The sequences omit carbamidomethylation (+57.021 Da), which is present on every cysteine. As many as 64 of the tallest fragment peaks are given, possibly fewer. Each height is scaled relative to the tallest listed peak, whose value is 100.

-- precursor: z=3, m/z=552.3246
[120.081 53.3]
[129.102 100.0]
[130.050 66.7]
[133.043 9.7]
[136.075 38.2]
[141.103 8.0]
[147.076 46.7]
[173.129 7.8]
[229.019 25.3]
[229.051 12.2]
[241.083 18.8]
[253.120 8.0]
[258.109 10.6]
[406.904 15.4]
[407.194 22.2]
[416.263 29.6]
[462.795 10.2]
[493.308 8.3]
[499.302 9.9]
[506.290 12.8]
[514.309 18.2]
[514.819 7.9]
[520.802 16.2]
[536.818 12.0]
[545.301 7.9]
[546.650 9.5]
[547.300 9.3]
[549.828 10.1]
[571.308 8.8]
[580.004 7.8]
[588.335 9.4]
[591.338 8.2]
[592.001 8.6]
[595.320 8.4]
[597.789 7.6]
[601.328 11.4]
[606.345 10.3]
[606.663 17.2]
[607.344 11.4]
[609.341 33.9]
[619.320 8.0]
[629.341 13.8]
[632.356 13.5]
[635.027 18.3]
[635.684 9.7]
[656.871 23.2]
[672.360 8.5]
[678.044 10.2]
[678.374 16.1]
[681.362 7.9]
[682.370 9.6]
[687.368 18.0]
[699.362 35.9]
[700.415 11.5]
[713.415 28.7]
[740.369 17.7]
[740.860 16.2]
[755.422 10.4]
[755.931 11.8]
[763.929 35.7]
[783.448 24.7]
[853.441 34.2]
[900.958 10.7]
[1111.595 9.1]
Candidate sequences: {"KTITVTPNRIDLRQ": "99%"}
Modified residues: none; Elemental formula: C71H127N23O22; Cleavages seen: 7 of 13; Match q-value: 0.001; From protein: Integrin alpha-6 (ITGA6, P23229); Residues: 511-524; Residues whose order the peaks leave open: V5-T6, P7-D11, L12-R13
Peak assignments: 130.050: y1-NH3, 147.076: y1, 416.263: y3, 506.290: y8++, 546.650: p-NH3+++, 606.345: y10++, 656.871: y11++, 713.415: y12++, 755.422: y13-NH3++, 763.929: y13++, 783.448: y6-NH3

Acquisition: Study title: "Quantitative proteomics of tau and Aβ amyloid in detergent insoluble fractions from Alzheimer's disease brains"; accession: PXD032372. The sample was sourced from Homo sapiens. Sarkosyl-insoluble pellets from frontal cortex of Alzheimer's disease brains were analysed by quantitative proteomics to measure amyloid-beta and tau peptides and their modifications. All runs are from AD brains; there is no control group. Sample conditions: material: frontal cortex; clinical group: Alzheimer's disease. Peptides were produced with Lys-N as the protease. Mass spectrometer Orbitrap Eclipse, fragmentation HCD.